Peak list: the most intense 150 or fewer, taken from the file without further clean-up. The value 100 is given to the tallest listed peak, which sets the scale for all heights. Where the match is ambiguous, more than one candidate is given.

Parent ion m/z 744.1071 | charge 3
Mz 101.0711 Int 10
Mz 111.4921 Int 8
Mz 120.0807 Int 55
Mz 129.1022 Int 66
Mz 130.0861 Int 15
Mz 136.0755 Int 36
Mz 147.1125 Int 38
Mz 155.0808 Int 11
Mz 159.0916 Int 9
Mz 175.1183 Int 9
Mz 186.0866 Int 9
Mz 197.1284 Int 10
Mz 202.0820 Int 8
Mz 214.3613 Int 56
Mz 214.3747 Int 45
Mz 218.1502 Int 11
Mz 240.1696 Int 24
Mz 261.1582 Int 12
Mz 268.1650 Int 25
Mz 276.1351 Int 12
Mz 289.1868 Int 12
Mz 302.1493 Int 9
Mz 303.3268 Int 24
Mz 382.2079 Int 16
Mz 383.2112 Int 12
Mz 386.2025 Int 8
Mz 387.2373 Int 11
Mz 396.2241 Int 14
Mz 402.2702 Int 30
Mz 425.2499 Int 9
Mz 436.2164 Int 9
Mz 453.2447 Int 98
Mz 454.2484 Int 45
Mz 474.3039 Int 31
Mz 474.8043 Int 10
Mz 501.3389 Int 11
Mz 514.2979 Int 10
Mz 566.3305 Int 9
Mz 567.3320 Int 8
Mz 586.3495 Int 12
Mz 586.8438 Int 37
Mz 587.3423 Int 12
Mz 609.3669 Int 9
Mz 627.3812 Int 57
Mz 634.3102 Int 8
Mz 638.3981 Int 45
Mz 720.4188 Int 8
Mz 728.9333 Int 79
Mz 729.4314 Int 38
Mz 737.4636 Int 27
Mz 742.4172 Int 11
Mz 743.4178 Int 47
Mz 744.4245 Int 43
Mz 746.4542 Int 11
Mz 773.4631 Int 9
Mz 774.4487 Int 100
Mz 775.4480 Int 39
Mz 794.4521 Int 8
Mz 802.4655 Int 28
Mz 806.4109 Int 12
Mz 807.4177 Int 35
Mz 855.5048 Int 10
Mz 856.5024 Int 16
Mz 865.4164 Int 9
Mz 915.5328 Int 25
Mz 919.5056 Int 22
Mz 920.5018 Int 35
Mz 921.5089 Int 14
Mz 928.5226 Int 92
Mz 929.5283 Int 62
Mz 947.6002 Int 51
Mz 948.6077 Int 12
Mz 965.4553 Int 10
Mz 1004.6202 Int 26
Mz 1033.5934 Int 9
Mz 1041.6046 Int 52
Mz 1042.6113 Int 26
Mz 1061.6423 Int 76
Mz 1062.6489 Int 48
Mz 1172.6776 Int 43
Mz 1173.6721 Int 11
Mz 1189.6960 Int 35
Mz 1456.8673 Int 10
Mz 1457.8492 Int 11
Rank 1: KINSAIFPGIQGGPLVHVIAAK
Probability: 99%
Close rivals: none
Chemical formula: C104H172N28O26
Monoisotopic mass: 2229.2998 Da
Mass error: -0.1 ppm
Bond coverage: 15 of 21
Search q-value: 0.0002
Source protein: Serine hydroxymethyltransferase (glyA, B9L9J3)
Fragment assignments:
* 147.1125 = y1
* 218.1502 = y2
* 289.1868 = y3
* 402.2702 = y4
* 501.3389 = y5
* 638.3981 = y6
* 737.4636 = y7
* 947.6002 = y9
* 474.3039 = y9^2+
* 1004.6202 = y10
* 1061.6423 = y11
* 1189.6960 = y12
* 1456.8673 = y15
* 728.9333 = y15^2+
* 802.4655 = y16^2+
* 514.2979 = b5
* 627.3812 = b6
* 774.4487 = b7
* 928.5226 = b9
* 1041.6046 = b10
* 129.1022 = y1-H2O
* 130.0861 = y1-NH3
* 1172.6776 = y12-NH3
* 586.8438 = y12-NH3^2+
* 720.4188 = y15-NH3^2+
* 425.2499 = b4-H2O
* 609.3669 = b6-H2O
* 1033.5934 = b21-H2O^2+
* 746.4542 = a7
* 155.0808 = PG internal
* 186.0866 = QG internal
* 202.0820 = NS internal
* 261.1582 = IF internal
* 268.1650 = PGI internal
* 302.1493 = FPG internal
* 386.2025 = INSA internal
* 396.2241 = PGIQ internal
* 453.2447 = PGIQG internal
* 101.0711 = imm Q
* 120.0807 = imm F
* 454.2484 = PGIQG internal isotope
* 474.8043 = y9^2+ isotope
* 587.3423 = y12-NH3^2+ isotope
* 729.4314 = y15^2+ isotope
* 775.4480 = b7 isotope
* 929.5283 = b9 isotope
* 948.6077 = y9 isotope
* 1042.6113 = b10 isotope
* 1062.6489 = y11 isotope
* 1173.6721 = y12-NH3 isotope

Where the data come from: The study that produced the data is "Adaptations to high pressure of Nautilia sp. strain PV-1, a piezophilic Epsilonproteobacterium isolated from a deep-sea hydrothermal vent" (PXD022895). The sample was obtained from Nautilia sp. PV-1. Digested with trypsin. Spectra from Q Exactive HF.